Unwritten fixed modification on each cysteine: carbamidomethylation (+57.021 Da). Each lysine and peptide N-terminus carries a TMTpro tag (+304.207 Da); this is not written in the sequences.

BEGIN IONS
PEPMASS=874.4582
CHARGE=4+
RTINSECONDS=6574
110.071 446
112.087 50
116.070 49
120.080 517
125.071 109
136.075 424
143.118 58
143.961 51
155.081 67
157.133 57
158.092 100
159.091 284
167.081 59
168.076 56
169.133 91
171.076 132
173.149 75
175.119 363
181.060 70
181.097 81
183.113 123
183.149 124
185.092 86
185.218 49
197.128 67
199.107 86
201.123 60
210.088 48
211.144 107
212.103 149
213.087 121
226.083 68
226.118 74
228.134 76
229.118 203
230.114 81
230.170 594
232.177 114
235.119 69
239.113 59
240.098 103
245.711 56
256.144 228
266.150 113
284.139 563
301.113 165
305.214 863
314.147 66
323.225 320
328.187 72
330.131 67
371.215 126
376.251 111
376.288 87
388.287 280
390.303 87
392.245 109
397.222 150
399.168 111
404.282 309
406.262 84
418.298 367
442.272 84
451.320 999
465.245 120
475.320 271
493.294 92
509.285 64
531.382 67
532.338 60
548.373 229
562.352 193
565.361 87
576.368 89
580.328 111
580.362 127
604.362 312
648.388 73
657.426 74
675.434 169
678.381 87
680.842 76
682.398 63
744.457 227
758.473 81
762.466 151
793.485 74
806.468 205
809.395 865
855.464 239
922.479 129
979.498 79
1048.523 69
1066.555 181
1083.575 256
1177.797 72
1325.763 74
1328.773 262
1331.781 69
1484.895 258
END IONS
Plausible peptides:
- STSNDLGCTCDPWIVPIKDFEK | 90%
Formula: C136[13C]21H247N31[15N]6O47S2
Bonds covered: 9 of 21
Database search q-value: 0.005
Organism: Mus musculus
Precursor neutral mass: 3493.804 Da
Order taken from the database: N4-D5, C8-V15, P16-F20
Explained peaks: 451.320 [y_1], 580.362 [y_2], 1484.895 [y_7], 392.245 [b_1], 493.294 [b_2], 580.328 [b_3], 809.395 [b_5], 922.479 [b_6], 979.498 [b_7], 562.352 [y_2-H2O], 397.222 [PWI internal], 399.168 [DPW internal], 758.473 [PIKD internal], 120.080 [immonium F], 159.091 [immonium W], 305.214 [intact tag]

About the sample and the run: Organism: Mus musculus. Sample conditions: material: chondrocytes; extract: total protein (unenriched); fraction: 06. Protease: trypsin. Acquisition was done on Orbitrap Fusion Lumos.